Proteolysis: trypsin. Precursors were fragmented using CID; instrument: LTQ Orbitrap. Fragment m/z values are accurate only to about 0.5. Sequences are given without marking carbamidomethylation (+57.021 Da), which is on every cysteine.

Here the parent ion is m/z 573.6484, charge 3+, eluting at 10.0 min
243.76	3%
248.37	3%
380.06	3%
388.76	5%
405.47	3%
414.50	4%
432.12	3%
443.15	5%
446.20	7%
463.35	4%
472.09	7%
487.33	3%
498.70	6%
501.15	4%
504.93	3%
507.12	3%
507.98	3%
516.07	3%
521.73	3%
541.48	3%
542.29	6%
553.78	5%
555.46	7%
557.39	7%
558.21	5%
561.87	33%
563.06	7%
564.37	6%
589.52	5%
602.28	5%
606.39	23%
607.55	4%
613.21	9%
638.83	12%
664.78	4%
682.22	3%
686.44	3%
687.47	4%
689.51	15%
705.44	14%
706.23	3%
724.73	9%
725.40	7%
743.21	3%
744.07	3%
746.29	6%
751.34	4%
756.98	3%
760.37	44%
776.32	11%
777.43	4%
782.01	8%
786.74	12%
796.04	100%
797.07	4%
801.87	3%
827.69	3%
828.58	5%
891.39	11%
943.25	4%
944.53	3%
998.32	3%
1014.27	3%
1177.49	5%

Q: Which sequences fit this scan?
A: KAAATVASQDAVTEKTK (0.99)

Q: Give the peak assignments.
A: 606.39 is y5; 705.44 is y6; 776.32 is y7; 891.39 is y8; 446.20 is y8++; 553.78 is y10++; 1177.49 is y11; 638.83 is y12++; 689.51 is y13++; 724.73 is y14++; 760.37 is y15++; 796.04 is y16++; 443.15 is b5; 542.29 is b6; 613.21 is b7; 557.39 is b12++; 786.74 is b16++ or y16-H2O++; 607.55 is y5 13C; 777.43 is y7 13C

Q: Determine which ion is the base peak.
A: The ion at m/z 796.04 is y16++, corresponding to the last 16 residues (AAATVASQDAVTEKTK), charge 2+.